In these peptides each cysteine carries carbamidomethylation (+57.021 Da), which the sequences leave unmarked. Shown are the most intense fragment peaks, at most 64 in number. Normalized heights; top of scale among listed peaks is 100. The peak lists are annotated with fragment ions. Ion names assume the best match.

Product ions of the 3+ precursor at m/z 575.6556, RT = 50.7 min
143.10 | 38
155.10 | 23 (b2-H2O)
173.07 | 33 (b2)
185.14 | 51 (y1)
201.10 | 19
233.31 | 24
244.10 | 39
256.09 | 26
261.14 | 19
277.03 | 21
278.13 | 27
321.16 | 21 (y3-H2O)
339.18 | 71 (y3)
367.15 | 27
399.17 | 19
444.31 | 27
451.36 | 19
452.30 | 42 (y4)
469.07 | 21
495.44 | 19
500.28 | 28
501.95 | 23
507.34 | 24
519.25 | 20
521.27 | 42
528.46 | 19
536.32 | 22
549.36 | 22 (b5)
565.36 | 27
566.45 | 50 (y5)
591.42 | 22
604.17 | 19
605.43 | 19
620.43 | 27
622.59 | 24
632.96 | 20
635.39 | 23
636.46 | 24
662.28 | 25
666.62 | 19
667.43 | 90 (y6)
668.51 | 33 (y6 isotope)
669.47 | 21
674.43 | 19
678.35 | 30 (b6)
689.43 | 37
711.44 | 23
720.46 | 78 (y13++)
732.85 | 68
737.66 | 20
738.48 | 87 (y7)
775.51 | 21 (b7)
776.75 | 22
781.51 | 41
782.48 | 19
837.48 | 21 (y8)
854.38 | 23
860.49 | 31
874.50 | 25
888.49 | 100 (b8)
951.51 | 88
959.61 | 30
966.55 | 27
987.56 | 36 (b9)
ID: GDLPR[+10.0083]EPLVATNLPGR[+10.0083]
Reliability: secure, 99%
Modified residues: a heavy SILAC label on R5 and a heavy SILAC label on R16; Chemical formula: C62[13C]12H125N15[15N]8O23; Mass error: -2.0 ppm; Share of listed intensity explained: 39%; Bonds covered: 12 of 15; Precursor neutral mass: 1723.945 Da

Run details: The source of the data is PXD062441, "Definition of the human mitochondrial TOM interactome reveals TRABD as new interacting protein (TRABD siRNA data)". The sample was prepared from Homo sapiens. The sample: strain: HEK293 Flp-In T-REx; material: whole cell lysate; medium: SILAC DMEM high glucose with 10% dialyzed FBS; time: 72 h after siRNA transfection; silac mix: TRABD siRNA versus non-targeting siRNA. The digestion used trypsin. MS2 spectra: HCD, acquired on Orbitrap Ascend. Fragment m/z values are accurate only to about 0.5.